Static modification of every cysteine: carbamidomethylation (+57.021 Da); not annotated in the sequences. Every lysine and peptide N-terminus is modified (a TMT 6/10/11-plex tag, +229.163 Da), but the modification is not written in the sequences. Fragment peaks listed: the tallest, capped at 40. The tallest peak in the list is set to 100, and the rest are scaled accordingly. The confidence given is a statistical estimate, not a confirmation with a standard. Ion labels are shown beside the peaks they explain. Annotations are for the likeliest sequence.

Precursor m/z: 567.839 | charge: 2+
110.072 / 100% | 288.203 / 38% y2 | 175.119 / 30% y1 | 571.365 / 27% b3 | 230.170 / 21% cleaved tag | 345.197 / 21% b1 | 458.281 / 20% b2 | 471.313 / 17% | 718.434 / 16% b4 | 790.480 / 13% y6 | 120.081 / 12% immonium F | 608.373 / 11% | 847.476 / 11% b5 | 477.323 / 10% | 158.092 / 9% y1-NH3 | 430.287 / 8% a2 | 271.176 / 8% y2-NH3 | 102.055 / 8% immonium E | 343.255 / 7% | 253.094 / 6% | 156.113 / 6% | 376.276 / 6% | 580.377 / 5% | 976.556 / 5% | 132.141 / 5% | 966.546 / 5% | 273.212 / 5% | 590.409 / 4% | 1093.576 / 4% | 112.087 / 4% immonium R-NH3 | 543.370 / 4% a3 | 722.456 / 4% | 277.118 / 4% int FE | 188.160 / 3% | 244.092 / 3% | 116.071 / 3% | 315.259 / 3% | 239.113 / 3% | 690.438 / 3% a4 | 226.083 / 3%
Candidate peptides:
- DIIFELR (confidence 70%)
- DLLFEIR (confidence 25%)
These differ only by I and L, which have the same mass.
Observed mass: 1133.663 Da

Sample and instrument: The biological material was derived from Homo sapiens. Sample conditions: material: secretome (cell culture supernatant). For digestion, trypsin was used. MS/MS acquired on Q Exactive.